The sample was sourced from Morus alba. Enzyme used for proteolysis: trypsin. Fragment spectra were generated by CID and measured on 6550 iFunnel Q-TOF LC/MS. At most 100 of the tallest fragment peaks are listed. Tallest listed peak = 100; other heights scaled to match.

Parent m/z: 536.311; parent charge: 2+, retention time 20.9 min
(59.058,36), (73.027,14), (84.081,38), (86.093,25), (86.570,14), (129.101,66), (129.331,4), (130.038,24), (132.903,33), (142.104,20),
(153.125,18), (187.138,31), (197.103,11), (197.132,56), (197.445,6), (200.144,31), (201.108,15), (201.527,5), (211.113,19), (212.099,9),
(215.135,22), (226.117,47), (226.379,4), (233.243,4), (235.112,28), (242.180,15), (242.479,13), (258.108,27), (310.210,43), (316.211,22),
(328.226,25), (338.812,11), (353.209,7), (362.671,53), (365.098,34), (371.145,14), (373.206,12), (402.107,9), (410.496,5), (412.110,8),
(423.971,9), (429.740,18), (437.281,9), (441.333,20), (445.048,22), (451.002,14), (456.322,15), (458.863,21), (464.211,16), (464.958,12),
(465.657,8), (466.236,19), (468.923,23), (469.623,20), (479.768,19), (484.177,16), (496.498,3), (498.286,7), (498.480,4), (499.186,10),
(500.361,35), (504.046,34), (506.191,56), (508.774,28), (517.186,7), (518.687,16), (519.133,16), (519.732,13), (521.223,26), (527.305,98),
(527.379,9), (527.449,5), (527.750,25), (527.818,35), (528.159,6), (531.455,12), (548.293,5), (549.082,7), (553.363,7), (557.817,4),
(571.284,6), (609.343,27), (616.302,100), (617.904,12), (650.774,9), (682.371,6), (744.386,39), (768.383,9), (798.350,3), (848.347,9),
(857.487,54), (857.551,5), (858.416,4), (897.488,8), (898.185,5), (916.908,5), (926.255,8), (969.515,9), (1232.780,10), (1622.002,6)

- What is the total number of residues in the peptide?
  Residues: 9.

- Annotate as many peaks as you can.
  y(5) (616.302), y(6) (744.386), y(7) (857.487), y(8)^2 (479.768), b(3) (328.226), b(4) (456.322), b(5) (553.363), b(8) (897.488), b(2)-H2O (197.132), b(3)-H2O (310.210), parent-H2O^2 (527.305), immonium K-NH3 (84.081)

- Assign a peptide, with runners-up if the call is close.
  1. ITIKPQTDR (very strong)